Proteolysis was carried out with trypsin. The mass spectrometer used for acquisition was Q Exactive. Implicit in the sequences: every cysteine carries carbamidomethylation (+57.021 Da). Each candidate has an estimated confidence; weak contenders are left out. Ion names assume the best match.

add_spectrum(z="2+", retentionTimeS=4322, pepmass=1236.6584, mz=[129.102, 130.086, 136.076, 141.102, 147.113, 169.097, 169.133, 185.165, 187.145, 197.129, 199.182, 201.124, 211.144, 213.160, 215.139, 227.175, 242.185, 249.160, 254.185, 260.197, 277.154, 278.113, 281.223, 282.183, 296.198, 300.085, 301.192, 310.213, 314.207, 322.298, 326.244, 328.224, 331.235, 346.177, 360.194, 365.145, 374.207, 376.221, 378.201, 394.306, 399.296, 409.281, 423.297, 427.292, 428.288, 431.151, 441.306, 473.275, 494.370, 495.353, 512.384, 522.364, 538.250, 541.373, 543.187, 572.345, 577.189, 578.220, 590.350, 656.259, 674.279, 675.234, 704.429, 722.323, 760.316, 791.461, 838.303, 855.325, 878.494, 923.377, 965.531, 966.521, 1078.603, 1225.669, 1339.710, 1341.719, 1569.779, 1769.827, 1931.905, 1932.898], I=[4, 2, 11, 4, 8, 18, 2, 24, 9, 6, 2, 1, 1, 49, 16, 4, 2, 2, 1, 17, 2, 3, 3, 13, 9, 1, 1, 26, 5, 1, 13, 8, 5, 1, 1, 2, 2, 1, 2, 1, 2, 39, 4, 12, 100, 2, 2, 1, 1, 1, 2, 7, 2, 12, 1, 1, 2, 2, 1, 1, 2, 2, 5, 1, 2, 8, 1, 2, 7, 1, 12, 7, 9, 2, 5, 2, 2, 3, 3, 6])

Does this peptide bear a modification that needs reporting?
No modification to report.

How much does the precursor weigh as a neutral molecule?
By the relation M = (m/z − 1.00728) × 2, M is 2471.302 Da.

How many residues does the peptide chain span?
22 residues in total.

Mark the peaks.
- y1 +K, 147.113
- y2 +L, 260.197
- y3 +A, 331.235
- y4 +P, 428.288
- y5 +L, 541.373
- y6 +Y, 704.429
- y7 +S, 791.461
- y8 +S, 878.494
- y9 +S, 965.531
- y10 +L, 1078.603
- y11 +F, 1225.669
- y12 +N, 1339.710
- y17, 1932.898
- b2 +VL, 213.160
- b3 +L, 326.244
- b4 +T, 427.292
- b17, 1931.905
- y1-H2O, 129.102
- y1-NH3, 130.086
- y2-H2O, 242.185
- y3-NH3, 314.207
- b4-H2O, 409.281
- b5-H2O, 522.364
- a2, 185.165
- a4, 399.296
- internal PA-CO, 141.102
- internal PA, 169.097
- internal LT-CO, 187.145
- internal LT-H2O, 197.129
- internal LL-CO, 199.182
- internal LS, 201.124
- internal LP, 211.144
- internal LT, 215.139
- internal LL, 227.175
- internal IY-CO, 249.160
- internal IY, 277.154
- internal YN, 278.113
- internal LPA, 282.183
- internal LLT-H2O, 310.213
- internal LLT, 328.224
- internal TIY-H2O, 360.194
- internal YNS, 365.145
- internal YLP, 374.207
- internal TIY, 378.201
- internal NSND, 431.151
- internal LLTI, 441.306
- immonium Y, 136.076

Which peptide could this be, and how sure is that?
VLLTIYNSNDNFLSSSYLPALK
Match probability: 99%

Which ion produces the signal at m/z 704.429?
m/z 704.429 is assigned as y6, that is, the last 6 residues (YLPALK), charge 1+.